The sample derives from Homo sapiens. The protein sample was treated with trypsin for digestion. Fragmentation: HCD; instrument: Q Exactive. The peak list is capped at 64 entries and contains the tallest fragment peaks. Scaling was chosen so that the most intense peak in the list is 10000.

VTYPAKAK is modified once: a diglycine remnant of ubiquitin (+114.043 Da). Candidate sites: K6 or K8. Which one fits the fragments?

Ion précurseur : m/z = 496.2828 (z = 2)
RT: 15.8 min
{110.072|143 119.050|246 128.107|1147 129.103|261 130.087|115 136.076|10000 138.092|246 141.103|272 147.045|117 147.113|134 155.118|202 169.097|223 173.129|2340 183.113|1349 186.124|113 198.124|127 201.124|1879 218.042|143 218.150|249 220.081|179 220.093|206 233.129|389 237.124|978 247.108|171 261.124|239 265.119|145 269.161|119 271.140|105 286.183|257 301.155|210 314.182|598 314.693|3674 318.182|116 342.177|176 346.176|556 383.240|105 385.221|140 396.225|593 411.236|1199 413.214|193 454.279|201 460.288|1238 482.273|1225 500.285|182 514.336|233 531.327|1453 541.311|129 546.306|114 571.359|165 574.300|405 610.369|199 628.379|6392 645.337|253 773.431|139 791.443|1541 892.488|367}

Take y1 at 147.113 and y2 at 218.150: this evidence fits K6 and not K8. Site assignment: K6 (VTYPAK(gg)AK).

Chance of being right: 0.99
Explained peaks: 129.103: y1-H2O, 130.087: y1-NH3, 136.076: Imm-Y, 141.103: internal PA-CO, 147.113: y1, 169.097: internal PA, 173.129: a2, 183.113: b2-H2O, 201.124: b2, 218.150: y2, 233.129: internal YP-CO, 237.124: internal TY-CO, 247.108: internal TY-H2O, 261.124: internal YP, 265.119: internal TY, 314.182: internal AK(gg), 314.693: y5^2, 346.176: b3-H2O, 385.221: internal AK(gg)A, 396.225: y6^2, 411.236: internal PAK(gg), 460.288: y3, 482.273: internal PAK(gg)A, 531.327: y4, 574.300: internal YPAK(gg), 628.379: y5, 791.443: y6, 892.488: y7